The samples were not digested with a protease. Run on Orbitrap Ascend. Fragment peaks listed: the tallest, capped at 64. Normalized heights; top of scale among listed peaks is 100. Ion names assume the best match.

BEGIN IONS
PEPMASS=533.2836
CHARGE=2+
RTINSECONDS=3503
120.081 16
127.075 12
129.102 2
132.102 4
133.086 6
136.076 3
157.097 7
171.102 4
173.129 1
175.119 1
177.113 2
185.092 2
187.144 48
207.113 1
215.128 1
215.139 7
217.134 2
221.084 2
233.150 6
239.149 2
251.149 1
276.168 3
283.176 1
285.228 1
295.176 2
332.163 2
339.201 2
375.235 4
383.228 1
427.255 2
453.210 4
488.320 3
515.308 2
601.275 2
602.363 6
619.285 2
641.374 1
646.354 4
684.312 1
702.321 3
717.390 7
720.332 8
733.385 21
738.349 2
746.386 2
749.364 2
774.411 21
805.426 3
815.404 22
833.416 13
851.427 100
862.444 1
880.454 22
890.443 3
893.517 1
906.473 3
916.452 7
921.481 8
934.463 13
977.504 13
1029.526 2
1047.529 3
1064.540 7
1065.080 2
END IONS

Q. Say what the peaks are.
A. {"132.102": "y1", "233.150": "y2", "851.427": "y7", "215.139": "b2", "746.386": "b6", "833.416": "b7", "934.463": "b8", "815.404": "b7-H2O", "916.452": "b8-H2O", "187.144": "a2", "805.426": "a7", "906.473": "a8", "619.285": "internal-PRDYS", "720.332": "internal-PRDYST", "136.076": "imm. Y"}

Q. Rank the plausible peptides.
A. TLPRDYSTL [99%]

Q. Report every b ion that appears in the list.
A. b2, b6, b7 and b8.